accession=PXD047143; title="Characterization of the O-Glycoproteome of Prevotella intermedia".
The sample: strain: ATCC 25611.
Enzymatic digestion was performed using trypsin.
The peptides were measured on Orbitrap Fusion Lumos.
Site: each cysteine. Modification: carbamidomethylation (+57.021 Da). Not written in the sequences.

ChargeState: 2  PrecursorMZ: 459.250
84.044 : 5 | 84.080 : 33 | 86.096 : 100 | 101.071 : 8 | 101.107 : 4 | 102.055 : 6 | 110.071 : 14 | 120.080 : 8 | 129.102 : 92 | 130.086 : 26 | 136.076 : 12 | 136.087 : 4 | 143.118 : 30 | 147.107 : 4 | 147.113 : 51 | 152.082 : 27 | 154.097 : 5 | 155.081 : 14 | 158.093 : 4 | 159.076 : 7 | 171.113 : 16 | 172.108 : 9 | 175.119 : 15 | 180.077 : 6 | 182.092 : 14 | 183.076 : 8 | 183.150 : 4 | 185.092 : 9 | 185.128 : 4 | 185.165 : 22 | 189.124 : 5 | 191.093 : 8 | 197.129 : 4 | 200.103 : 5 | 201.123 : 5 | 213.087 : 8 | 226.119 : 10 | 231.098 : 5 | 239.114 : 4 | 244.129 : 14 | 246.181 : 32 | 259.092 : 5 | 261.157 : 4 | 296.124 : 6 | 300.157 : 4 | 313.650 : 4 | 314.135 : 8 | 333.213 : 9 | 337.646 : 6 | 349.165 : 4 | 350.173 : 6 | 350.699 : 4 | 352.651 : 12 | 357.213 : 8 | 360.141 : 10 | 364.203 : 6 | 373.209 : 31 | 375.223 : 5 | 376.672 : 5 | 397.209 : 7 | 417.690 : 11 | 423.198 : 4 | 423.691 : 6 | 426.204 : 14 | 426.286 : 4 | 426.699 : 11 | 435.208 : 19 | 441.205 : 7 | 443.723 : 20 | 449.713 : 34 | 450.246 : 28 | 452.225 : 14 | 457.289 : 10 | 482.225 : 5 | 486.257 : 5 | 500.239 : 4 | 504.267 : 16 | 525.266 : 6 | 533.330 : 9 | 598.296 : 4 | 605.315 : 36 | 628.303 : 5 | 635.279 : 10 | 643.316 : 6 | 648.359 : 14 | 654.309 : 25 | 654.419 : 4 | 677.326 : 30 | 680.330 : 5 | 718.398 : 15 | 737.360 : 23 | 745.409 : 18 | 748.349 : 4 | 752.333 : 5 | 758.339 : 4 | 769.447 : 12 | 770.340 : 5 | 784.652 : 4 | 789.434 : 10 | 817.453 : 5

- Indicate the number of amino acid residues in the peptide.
  Length: 8 residues.

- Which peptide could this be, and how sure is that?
  1) QALTEEVK (high)

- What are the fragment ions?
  {"imm E-H2O": 84.044, "imm K-NH3": 84.080, "imm L/I": 86.096, "a1": 101.071, "imm K": 101.107, "imm E": 102.055, "y1-H2O": 129.102, "y1-NH3": 130.086, "y1": 147.113, "a2": 172.108, "b2-H2O": 182.092, "b2-NH3": 183.076, "b2": 200.103, "y2": 246.181, "y6-H2O++": 350.699, "y3-H2O": 357.213, "internal-TEE": 360.141, "y3": 375.223, "b4-NH3": 397.209, "precursor-H2O++": 450.246, "y4-H2O": 486.257, "y4": 504.267, "b5-H2O": 525.266, "y5": 605.315, "b6-H2O": 654.309, "y6": 718.398, "y7": 789.434}